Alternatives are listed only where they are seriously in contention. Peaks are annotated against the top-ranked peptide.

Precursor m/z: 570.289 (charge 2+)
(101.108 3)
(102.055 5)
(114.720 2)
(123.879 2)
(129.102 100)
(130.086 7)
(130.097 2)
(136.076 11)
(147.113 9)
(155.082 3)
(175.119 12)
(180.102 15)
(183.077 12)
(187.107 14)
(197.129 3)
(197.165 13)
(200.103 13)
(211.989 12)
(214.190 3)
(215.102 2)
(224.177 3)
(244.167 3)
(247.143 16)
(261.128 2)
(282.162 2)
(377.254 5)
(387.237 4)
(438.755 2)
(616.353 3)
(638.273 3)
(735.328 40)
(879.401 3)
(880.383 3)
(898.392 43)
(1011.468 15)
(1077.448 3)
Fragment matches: y1 +R = 175.119; y5 = 638.273; y6 +P = 735.328; y7 +Y = 898.392; y8 +I = 1011.468; y7-H2O = 880.383; b2-H2O = 224.177; b3-H2O = 387.237; a1 = 101.108; a2 = 214.190; a3 = 377.254; Imm-Y = 136.076
Possible peptides:
#1 KIYPSNMMR | very high
Modified residues: none
Calculated monoisotopic mass: 1138.5627 Da
Backbone bonds with an ion: 5 of 8
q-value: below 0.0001
Taxon: Bacillus subtilis
Neutral mass: 1138.563 Da
Stretches of unproven order: S5-M8

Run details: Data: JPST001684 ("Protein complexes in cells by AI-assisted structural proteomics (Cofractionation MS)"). The sample comes from Bacillus subtilis subsp. subtilis str. 168. Sample conditions: strain: 168. The protein sample was treated with trypsin for digestion. What were the spectra measured on? Q Exactive.